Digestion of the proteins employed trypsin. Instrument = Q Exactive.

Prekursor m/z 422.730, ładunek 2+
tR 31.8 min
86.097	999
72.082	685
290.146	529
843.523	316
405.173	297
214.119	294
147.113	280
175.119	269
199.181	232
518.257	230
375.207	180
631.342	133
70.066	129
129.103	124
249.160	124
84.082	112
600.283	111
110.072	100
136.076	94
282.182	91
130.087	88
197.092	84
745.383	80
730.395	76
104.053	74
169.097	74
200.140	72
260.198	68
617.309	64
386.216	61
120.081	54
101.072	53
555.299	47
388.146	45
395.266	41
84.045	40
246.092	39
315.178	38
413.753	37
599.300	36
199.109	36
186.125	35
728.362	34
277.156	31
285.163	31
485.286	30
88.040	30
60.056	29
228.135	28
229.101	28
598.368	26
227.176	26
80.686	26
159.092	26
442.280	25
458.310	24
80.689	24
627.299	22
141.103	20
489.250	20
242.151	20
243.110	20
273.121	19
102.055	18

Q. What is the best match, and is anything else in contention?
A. VNIIN(deam)DR (99%)

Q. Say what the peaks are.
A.
ion	m/z
immonium V	72.082
immonium L/I	86.097
immonium D	88.040
y1	175.119
a2	186.125
b2-NH3	197.092
internal-II-CO	199.181
internal-NI-CO	200.140
b2	214.119
internal-II	227.176
internal-NI	228.135
y2-NH3	273.121
y2	290.146
y3-NH3	388.146
y3	405.173
y4	518.257
y5	631.342
y6-NH3	728.362
y6	745.383

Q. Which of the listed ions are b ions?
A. b2.

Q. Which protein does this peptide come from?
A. Arginine--tRNA ligase (argS, A0AAE6IVN8, Treponema phagedenis), residues 166 to 172 (not unique: other genes encoding it, 1).